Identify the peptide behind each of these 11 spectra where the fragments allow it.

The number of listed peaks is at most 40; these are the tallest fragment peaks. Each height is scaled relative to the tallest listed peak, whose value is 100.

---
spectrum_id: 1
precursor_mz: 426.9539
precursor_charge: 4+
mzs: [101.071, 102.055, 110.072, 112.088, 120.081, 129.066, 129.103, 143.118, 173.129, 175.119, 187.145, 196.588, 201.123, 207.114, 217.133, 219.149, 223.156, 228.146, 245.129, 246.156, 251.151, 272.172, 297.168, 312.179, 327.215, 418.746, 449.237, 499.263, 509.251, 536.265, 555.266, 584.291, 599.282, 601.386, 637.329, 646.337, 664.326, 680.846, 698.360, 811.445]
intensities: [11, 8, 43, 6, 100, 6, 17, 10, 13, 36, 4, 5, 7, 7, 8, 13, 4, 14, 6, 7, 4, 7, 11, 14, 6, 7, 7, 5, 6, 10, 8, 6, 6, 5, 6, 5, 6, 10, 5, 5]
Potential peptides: {"VFSSVRS(ph)PTQSHHR": "possible, 55%", "VFSS(ph)VRSPTQSHHR": "unlikely, 20%", "VFS(ph)SVRSPTQSHHR": "unlikely, 15%", "VFSSVRSPT(ph)QSHHR": "unlikely, 5%"}
These differ only in where the modification sits.
Fragment matches (first sequence): y1 (175.12) | y2 (312.18) | y3 (449.24) | y4 (536.27) | y5 (664.33) | y11-H3PO4^2+ (637.33) | y12-H3PO4^2+ (680.85) | a2 (219.15) | immonium Q (101.07) | immonium H (110.07) | immonium R-NH3 (112.09) | immonium F (120.08)

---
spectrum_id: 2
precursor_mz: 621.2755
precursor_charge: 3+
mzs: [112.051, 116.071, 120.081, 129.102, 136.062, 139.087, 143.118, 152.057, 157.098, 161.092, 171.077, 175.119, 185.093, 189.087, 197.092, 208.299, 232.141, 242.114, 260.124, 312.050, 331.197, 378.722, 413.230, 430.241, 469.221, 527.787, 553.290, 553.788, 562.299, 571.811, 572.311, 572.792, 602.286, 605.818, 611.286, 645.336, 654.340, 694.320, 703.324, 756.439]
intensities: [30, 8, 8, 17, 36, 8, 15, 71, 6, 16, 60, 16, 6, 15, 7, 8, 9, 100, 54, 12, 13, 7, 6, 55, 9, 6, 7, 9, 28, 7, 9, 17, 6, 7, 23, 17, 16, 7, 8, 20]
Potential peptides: unidentified

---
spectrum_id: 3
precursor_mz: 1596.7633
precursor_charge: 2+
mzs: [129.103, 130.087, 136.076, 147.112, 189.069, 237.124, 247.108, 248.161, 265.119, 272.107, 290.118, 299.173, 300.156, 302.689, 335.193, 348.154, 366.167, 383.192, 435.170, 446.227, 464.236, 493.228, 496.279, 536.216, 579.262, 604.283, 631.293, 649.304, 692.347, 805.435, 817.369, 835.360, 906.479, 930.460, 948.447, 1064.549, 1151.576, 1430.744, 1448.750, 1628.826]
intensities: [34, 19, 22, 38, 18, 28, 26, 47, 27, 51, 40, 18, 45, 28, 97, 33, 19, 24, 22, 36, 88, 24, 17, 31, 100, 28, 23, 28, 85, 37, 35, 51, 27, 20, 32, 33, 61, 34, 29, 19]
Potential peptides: not identified

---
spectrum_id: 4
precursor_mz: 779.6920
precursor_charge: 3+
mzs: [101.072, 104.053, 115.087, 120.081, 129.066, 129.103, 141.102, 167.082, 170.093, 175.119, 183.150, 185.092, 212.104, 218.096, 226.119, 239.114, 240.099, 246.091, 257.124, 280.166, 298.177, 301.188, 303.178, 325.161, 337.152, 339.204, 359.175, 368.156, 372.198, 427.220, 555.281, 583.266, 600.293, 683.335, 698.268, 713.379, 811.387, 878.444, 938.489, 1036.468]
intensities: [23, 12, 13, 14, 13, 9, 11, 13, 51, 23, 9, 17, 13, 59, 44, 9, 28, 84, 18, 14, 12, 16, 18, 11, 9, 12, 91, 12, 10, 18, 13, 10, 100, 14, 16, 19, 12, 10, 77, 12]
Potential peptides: no reliable match

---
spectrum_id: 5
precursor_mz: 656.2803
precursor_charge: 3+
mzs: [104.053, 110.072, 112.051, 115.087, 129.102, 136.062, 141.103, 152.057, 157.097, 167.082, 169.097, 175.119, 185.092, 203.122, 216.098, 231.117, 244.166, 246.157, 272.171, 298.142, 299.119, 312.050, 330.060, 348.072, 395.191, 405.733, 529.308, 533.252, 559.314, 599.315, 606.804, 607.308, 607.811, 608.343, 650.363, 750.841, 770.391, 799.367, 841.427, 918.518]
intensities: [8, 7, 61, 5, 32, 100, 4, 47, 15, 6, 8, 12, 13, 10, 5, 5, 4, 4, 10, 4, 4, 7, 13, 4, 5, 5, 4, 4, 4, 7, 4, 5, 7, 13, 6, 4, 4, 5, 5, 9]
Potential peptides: none found

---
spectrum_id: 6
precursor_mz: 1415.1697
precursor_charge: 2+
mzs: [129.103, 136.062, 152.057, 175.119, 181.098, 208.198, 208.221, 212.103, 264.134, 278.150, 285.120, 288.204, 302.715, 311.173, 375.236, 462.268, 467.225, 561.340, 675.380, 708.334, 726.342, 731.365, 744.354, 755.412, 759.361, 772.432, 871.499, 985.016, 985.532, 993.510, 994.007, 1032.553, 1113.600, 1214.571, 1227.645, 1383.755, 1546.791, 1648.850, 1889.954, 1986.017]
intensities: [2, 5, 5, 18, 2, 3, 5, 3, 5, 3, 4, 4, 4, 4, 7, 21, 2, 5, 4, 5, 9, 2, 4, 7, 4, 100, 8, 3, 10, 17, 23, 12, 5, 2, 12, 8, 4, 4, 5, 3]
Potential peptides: none found

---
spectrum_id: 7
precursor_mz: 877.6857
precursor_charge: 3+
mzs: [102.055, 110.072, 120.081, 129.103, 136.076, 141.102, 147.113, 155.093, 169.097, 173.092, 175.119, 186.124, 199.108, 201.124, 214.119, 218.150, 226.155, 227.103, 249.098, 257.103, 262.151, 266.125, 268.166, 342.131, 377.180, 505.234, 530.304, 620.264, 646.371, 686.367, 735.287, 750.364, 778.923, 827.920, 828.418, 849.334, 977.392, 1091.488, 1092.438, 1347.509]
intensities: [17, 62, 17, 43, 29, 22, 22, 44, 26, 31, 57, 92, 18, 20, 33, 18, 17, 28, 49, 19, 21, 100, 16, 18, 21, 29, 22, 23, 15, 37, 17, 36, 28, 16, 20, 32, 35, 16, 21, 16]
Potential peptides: unassigned

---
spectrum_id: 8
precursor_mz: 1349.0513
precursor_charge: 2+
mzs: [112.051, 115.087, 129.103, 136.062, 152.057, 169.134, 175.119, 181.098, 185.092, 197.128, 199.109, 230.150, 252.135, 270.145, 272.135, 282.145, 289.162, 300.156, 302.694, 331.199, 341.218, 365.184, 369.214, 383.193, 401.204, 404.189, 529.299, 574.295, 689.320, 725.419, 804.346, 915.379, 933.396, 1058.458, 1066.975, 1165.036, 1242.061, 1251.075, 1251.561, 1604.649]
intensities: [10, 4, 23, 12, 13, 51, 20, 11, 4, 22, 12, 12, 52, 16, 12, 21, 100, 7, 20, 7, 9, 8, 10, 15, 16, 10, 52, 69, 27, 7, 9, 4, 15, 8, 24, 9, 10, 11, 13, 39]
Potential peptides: unidentified

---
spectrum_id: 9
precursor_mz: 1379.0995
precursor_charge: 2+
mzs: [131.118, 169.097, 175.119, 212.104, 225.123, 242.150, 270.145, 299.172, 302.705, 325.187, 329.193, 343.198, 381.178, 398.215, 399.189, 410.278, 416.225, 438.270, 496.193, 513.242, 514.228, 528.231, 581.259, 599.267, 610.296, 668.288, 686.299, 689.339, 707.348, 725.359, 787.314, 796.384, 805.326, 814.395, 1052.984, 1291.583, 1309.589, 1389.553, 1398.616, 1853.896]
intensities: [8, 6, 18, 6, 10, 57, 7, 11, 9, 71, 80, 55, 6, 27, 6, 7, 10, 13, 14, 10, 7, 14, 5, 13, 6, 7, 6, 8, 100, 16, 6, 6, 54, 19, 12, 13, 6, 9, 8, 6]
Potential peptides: none found

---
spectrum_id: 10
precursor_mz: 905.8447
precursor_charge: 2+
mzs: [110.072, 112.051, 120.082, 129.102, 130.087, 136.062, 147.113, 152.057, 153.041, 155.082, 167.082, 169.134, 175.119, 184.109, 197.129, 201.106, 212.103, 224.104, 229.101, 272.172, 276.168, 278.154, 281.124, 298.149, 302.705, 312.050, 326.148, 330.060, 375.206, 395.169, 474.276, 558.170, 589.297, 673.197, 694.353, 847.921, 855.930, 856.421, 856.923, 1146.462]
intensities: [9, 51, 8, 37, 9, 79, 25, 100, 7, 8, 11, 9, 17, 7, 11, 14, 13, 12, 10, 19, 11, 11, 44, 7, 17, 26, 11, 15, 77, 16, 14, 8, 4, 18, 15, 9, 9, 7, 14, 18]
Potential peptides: no peptide assigned

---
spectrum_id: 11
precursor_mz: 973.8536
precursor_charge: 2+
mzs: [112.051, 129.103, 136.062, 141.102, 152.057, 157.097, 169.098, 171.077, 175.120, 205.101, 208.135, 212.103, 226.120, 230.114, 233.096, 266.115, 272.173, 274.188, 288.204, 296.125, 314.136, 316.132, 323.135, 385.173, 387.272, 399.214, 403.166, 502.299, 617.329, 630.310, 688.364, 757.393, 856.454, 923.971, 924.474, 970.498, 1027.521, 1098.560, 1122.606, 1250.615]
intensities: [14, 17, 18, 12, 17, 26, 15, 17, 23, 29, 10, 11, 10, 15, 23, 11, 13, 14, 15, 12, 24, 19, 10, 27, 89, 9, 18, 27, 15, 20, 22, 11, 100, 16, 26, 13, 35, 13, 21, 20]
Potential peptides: {"TMT(ph)S(ph)S(ph)TAGNPAADDLRV": "unlikely, 35%", "TMT(ph)SS(ph)T(ph)AGNPAADDLRV": "unlikely, 30%", "TMTS(ph)S(ph)T(ph)AGNPAADDLRV": "unlikely, 15%", "TMT(ph)S(ph)ST(ph)AGNPAADDLRV": "unlikely, 10%"}
These differ only in where the modification sits.
Fragment matches (first sequence): y2 (274.19) | y3 (387.27) | y4 (502.30) | y5 (617.33) | y6 (688.36) | y8 (856.45) | y9 (970.50) | y10 (1027.52) | y11 (1098.56) | b2 (233.10) | b3-H3PO4 (316.13) | a2 (205.10) | internal PA-CO (141.10) | internal PA (169.10) | internal NP (212.10) | internal TAG (230.11)

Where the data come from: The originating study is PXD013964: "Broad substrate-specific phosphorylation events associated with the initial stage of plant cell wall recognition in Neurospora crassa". The material is from Neurospora crassa. Data acquired on Q Exactive.